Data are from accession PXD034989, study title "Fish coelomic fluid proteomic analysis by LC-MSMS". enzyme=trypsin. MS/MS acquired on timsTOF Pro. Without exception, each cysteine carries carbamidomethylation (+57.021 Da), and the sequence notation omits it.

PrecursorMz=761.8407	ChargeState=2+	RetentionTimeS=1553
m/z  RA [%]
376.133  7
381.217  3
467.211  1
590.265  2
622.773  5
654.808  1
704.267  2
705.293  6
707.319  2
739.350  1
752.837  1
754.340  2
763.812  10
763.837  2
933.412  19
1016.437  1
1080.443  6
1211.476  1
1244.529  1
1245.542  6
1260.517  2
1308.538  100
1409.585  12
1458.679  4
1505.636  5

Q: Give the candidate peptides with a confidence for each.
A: ITPMM(ox)PETEDSQK 0.98

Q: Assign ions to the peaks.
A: PMM(ox) internal at 376.133 | y8^2 at 467.211 | b5 at 590.265 | y12^2 at 705.293 | y6 at 707.319 | prec-H2O^2 at 752.837 | y8 at 933.412 | y9 at 1080.443 | y10 at 1211.476 | y11 at 1308.538 | y12 at 1409.585

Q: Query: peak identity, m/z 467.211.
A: m/z 467.211 is y8^2: the last 8 residues (PETEDSQK), charge 2+.